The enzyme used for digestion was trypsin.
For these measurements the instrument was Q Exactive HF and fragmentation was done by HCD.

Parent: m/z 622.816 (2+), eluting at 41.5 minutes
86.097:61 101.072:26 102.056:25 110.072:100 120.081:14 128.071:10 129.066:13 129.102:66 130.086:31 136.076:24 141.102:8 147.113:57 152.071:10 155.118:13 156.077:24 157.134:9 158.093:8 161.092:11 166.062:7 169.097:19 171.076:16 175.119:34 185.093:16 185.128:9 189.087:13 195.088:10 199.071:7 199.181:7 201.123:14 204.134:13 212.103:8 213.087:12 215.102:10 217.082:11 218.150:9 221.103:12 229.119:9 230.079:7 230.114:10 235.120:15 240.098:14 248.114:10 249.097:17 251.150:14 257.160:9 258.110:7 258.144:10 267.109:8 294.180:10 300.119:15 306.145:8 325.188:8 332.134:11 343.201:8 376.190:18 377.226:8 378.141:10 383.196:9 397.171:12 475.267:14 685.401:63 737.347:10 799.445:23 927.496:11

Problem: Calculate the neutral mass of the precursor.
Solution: From (m/z − 1.00728) × 2 we get 1243.617 Da.

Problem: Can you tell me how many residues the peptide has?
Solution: Peptide length = 11 residues.

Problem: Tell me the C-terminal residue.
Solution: Arginine (R).

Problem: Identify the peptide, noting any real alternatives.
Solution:
1. TSEQNPLVNSR [high, 99%]

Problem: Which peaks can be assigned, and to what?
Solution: 685.401: y6, 86.097: immonium L/I, 175.119: y1, 101.072: immonium Q, 102.056: immonium E, 799.445: y7, 376.190: y3, 171.076: b2-H2O, 300.119: b3-H2O, 475.267: y4, 189.087: b2, 927.496: y8, 161.092: a2, 325.188: internal-NPL, 158.093: y1-NH3, 343.201: y6++

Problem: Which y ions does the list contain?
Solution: y1, y3, y4, y6, y7 and y8.

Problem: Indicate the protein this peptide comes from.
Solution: Probable tubulin polyglutamylase ttll-15 (ttll-15, Q21279, Caenorhabditis elegans), residues 417 to 427.

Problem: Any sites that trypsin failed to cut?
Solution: None.